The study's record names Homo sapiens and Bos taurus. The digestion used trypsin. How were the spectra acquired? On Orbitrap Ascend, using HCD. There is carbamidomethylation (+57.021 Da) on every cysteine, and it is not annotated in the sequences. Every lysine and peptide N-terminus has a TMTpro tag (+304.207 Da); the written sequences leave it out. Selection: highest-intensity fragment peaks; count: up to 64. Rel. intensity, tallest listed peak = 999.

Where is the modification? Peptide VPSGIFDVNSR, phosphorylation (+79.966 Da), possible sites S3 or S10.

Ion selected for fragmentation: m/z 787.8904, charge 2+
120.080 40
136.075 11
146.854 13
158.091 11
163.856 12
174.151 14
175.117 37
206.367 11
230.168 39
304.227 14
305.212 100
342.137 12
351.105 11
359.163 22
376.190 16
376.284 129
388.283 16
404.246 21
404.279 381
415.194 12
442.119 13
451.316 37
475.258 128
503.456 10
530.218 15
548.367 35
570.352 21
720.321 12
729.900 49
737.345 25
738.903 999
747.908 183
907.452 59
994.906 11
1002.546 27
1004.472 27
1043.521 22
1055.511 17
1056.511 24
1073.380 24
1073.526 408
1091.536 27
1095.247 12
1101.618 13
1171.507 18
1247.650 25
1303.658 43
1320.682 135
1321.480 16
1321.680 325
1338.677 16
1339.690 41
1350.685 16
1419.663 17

So it is S3: VPS(ph)GIFDVNSR. On the basis of y4 at 475.258, y6 at 737.345 and y8 at 907.452, the site that fits is S3, not S10.

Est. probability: 0.99
What each peak is: y1 175.117; y3 376.190; y4 475.258; y6 737.345; y8 907.452; y10 1171.507; b1 404.279; y1-NH3 158.091; y3-NH3 359.163; y6-NH3 720.321; y10-H3PO4 1073.526; b3-H3PO4 570.352; b7-H3PO4 1002.546; b8-H3PO4 1101.618; a1 376.284; precursor-H3PO4++ 738.903; imm(F) 120.080; tag ion 305.212